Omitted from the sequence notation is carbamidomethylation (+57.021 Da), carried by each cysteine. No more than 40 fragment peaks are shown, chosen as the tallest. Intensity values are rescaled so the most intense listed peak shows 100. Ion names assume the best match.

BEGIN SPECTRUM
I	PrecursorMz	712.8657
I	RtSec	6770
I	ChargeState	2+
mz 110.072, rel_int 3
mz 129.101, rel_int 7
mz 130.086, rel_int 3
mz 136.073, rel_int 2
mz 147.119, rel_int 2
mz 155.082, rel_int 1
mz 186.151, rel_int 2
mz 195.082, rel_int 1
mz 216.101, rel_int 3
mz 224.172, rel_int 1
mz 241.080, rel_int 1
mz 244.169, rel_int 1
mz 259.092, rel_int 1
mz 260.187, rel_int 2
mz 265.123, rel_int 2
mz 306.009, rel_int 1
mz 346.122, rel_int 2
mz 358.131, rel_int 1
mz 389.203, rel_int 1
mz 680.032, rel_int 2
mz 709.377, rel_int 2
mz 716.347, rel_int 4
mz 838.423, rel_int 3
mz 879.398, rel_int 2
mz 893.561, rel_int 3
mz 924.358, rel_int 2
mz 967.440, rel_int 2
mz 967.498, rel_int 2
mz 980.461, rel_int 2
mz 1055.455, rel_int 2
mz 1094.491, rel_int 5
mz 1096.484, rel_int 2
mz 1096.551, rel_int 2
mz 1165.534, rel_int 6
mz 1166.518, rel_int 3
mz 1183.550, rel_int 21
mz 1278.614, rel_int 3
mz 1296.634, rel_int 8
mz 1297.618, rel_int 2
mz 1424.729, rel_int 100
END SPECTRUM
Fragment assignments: {"y6": 709.377, "y7 +E": 838.423, "y10 +SEE": 1183.550, "y11 +I": 1296.634, "b6": 716.347, "b7 +Y": 879.398, "b8 +T": 980.461, "b9 +N": 1094.491, "b10 +A": 1165.534, "b11 +I": 1278.614, "y1-H2O": 129.101, "y1-NH3": 130.086, "y10-NH3": 1166.518, "b2-H2O": 224.172, "precursor": 1424.729, "int. SEE": 346.122, "imm. Y": 136.073}
Peptide candidates:
1) KISEEEYTNAIK [99%]
Monoisotopic mass: 1423.7195 Da | Intensity explained: 80% | Bond coverage: 9 of 11 | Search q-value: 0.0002 | Observed mass: 1423.717 Da | Residues the ladder does not order: S3-E5

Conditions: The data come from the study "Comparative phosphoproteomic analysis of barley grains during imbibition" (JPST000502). Experimental condition: organism: Hordeum vulgare; strain: Golden Promise; material: embryo; extract: phosphopeptide enrichment (HAMMOC, titania). The sample was digested using trypsin. The experiment used TripleTOF 5600 as its mass spectrometer.